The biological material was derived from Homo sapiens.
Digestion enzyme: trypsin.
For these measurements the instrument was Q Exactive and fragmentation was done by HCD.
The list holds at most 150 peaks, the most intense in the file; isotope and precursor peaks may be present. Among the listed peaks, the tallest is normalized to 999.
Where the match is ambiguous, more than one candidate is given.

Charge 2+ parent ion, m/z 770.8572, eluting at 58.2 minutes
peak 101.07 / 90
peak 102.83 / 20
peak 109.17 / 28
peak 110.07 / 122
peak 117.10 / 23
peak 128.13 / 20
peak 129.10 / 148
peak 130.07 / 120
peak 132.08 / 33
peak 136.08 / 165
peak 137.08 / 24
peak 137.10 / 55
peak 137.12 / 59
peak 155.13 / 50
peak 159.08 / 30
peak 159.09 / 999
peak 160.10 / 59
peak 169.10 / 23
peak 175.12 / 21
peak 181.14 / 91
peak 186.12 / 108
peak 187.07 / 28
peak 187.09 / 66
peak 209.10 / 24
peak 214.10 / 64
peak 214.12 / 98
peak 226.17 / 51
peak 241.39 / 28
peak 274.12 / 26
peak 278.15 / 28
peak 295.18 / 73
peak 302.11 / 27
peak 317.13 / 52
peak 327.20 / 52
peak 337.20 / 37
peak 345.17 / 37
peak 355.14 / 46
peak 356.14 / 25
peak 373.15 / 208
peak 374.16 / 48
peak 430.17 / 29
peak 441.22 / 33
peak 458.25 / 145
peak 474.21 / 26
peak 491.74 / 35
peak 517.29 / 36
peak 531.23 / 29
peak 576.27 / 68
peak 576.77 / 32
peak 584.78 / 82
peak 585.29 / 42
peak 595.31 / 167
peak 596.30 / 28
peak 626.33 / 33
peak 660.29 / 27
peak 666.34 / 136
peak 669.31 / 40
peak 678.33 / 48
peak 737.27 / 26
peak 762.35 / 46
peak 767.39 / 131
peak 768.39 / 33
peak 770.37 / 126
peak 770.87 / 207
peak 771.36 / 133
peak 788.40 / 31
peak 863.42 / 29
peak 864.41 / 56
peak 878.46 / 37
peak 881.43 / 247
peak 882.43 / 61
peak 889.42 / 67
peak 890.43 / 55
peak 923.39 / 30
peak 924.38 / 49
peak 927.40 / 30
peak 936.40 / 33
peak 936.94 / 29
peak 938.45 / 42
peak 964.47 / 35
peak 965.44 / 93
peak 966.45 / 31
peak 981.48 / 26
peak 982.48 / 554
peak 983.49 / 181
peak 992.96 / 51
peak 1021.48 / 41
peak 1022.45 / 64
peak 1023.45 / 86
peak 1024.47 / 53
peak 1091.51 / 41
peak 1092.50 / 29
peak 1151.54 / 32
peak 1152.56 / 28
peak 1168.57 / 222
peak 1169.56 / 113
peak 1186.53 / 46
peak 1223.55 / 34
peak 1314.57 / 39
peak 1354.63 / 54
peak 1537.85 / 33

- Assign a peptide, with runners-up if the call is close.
  ADWWTNTAHYNR(+6.02) (99%)

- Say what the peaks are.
  immonium W 159.09
y8 982.48
y7 881.43
y9 1168.57
b3 373.15
y8 M+1 983.49
y4 595.31
immonium Y 136.08
y3 458.25
y5 666.34
y6 767.39
immonium H 110.07
y8-NH3 965.44
y1 181.14
y9 2+ 584.78
y2 295.18
y9-NH3 2+ 576.27
y7 M+1 882.43
immonium W M+1 160.10
y7-NH3 864.41
y10 1354.63
b3 M+1 374.16
prec-NH3 2+ 762.35
b3-H2O 355.14
y9 2+ M+1 585.29
y10-NH3 2+ 669.31
y8-H2O 964.47
y8 2+ 491.74
y7 2+ 441.22
y9-NH3 2+ M+1 576.77
y9-NH3 1151.54
y8-NH3 M+1 966.45
a2 159.08
y7-H2O 863.42
y2-NH3 278.15
b2 187.07
internal-DW 302.11
b5 660.29
internal-DW-CO 274.12
internal-AH 209.10
immonium Y M+1 137.08

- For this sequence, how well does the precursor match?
  The theoretical value, m/z 770.8548, yields a relative error of +3.1 ppm.

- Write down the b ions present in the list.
  b2, b3 and b5.

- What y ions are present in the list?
  y1, y2, y3, y4, y5, y6, y7, y8, y9 and y10.

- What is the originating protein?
  Pre-mRNA-processing-splicing factor 8 (PRPF8, Q6P2Q9), residues 747 to 758.